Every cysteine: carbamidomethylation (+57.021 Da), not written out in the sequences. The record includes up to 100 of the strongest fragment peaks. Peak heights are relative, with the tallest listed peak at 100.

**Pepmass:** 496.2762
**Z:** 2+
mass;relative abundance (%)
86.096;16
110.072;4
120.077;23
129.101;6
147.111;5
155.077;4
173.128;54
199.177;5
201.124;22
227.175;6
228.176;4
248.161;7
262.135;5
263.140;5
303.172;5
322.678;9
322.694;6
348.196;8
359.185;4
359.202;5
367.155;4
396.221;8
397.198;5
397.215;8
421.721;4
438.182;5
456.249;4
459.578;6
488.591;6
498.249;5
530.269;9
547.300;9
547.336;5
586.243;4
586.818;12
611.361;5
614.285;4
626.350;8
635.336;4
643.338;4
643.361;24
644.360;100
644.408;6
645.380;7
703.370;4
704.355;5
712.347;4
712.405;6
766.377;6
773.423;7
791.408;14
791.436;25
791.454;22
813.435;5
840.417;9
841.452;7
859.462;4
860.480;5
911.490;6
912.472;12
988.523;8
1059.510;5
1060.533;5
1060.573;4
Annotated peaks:
147.111,y1
248.161,y2
547.300,y5
644.360,y6
791.436,y7
396.221,y7^2
201.124,b2
348.196,b3
129.101,y1-H2O
626.350,y6-H2O
773.423,y7-H2O
173.128,a2
86.096,imm(L/I)
First choice: SLFPGLETK
Probability correct: 0.98
Could also be: nothing close
Formula: C46H74N10O14
Error: -0.8 ppm
Bond coverage: 5 of 8
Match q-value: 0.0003
Taxon: Homo sapiens
Observed mass: 990.538 Da
Stretches of unproven order: S1-L2, G5-E7

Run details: The biological source of the sample is Homo sapiens. The sample: material: induced pluripotent stem cells; strain: 32R1-P32. Enzyme: trypsin. The measurements were made on TripleTOF 5600.